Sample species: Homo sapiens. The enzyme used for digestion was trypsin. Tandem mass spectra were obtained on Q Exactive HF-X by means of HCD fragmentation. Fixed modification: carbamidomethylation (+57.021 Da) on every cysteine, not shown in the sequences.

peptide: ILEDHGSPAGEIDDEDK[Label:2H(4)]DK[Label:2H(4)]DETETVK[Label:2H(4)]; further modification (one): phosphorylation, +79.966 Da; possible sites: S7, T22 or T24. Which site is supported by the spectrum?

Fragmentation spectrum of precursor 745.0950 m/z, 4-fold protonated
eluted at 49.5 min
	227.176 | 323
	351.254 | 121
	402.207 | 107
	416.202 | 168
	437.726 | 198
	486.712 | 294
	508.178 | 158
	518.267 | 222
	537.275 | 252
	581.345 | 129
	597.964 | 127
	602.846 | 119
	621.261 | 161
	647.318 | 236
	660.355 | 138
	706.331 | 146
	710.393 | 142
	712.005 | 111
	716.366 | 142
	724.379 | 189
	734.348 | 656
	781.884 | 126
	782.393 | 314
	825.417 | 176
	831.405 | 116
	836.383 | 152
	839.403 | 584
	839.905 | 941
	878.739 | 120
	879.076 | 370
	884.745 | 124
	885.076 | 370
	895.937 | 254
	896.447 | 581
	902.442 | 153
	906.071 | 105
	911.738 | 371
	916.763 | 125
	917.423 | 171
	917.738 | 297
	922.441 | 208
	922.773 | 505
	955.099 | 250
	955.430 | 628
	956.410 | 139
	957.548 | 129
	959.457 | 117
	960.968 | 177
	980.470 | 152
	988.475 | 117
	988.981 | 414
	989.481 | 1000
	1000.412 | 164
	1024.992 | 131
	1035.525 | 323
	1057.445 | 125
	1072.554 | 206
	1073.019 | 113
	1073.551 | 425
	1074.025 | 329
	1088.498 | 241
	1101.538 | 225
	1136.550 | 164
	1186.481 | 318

Localized to S7: ILEDHGS[Phospho]PAGEIDDEDK[Label:2H(4)]DK[Label:2H(4)]DETETVK[Label:2H(4)]. Judged by y(14)++ at 839.905, y(15)++ at 896.447 and y(17)++ at 989.481, the fit is to S7 and not to T22. Ion evidence (y(14)++ at 839.905, y(15)++ at 896.447 and y(17)++ at 989.481) fits S7, not T24.

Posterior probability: 0.99
Peak identities:
| m/z | ion |
|---|---|
| 227.176 | b(2)+ |
| 351.254 | y(3)+ |
| 416.202 | b(8)-H3PO4++ |
| 581.345 | y(5)+ |
| 597.964 | y(15)+++ |
| 602.846 | y(10)++ |
| 647.318 | b(6)-H2O+ |
| 660.355 | y(11)++ |
| 710.393 | y(6)+ |
| 716.366 | y(12)-NH3++ |
| 734.348 | b(7)-H3PO4+ |
| 782.393 | y(13)++ |
| 825.417 | y(7)+ |
| 831.405 | b(8)-H3PO4+ |
| 836.383 | y(22)+++ |
| 839.905 | y(14)++ |
| 896.447 | y(15)++ |
| 902.442 | b(9)-H3PO4+ |
| 917.738 | y(24)+++ |
| 955.430 | y(25)+++ |
| 957.548 | y(8)+ |
| 959.457 | b(10)-H3PO4+ |
| 960.968 | y(16)++ |
| 980.470 | y(17)-H2O++ |
| 989.481 | y(17)++ |
| 1000.412 | b(9)+ |
| 1024.992 | y(18)++ |
| 1057.445 | b(10)+ |
| 1072.554 | y(9)+ |
| 1088.498 | b(11)-H3PO4+ |
| 1136.550 | y(21)-H3PO4++ |
| 1186.481 | b(11)+ |